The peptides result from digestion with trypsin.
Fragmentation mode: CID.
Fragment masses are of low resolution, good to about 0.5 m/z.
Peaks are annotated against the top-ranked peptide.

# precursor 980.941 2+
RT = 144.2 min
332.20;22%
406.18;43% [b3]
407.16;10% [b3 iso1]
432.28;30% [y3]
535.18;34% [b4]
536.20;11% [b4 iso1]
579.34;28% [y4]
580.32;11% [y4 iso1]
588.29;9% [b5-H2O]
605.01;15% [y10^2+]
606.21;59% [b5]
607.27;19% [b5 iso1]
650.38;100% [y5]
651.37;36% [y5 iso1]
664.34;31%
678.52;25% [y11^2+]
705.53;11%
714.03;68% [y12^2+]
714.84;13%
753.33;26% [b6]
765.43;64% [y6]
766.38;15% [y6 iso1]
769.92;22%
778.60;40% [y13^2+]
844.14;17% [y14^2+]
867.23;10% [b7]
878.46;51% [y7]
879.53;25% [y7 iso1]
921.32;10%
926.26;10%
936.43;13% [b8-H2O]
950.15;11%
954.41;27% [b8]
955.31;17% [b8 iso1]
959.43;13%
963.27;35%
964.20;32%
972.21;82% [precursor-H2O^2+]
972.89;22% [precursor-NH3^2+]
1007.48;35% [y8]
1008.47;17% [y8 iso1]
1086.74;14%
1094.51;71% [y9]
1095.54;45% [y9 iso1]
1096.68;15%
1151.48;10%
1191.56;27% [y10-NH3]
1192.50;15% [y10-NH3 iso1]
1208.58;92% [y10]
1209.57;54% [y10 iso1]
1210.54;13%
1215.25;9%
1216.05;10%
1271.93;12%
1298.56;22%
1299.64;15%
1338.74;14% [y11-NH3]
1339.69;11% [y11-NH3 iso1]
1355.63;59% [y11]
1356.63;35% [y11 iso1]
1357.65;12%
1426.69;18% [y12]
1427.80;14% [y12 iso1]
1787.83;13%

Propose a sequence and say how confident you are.
[Gln->pyro-Glu]-QYMEAFNSELDAFKER (prob. 99%)

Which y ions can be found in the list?
y3, y4, y5, y6, y7, y8, y9, y10, y11, y12, y13 and y14.

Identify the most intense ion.
The m/z 650.38 peak is y5, meaning the last 5 residues (AFKER), charge 1+.